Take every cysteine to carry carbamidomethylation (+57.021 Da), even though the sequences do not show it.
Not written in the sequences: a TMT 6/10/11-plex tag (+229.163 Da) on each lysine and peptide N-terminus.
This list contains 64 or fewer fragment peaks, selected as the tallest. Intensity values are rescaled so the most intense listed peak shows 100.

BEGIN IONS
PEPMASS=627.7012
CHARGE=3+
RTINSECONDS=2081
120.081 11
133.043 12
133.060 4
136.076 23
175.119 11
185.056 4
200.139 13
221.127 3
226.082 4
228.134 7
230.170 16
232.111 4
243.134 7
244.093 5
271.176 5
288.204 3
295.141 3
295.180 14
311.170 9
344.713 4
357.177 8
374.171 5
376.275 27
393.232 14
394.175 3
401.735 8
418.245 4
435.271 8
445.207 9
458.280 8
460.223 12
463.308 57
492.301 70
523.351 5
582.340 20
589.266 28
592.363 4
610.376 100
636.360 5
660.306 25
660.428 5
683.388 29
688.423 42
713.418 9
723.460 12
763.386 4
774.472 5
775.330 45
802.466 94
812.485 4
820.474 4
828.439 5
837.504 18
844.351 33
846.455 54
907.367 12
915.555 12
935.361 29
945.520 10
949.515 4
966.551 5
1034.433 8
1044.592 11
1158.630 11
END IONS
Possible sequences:
  YVPVNLENIFSK (confidence 0.99)
Theoretical neutral mass: 1880.0813 Da
Mass error: +0.2 ppm
Backbone bonds with an ion: 10 of 11
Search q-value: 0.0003
Source protein: Probable peroxygenase 3 (PXG3, O22788)
Residues: 146-157
Neutral mass: 1880.082 Da
Assigned peaks: 120.08 [immonium F], 136.08 [immonium Y], 200.14 [int. NL-CO], 226.08 [int. EN-H2O], 228.13 [int. NL], 230.17 [intact tag], 243.13 [int. LE], 244.09 [int. EN], 311.17 [int. PVN], 357.18 [int. NLE], 376.28 [y1], 393.23 [b1], 463.31 [y2], 492.30 [b2], 592.36 [y3-H2O], 610.38 [y3], 660.43 [a4], 688.42 [b4], 723.46 [y4], 774.47 [a5], 802.47 [b5], 820.47 [y5-NH3], 837.50 [y5], 915.56 [b6], 949.52 [y6-NH3], 966.55 [y6], 1044.59 [b7], 1158.63 [b8]

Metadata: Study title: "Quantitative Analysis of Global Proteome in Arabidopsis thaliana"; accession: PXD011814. Taxon: Arabidopsis thaliana. Sample conditions: material: seedling. For digestion, trypsin was used. Instrument = Q Exactive; fragmentation = HCD.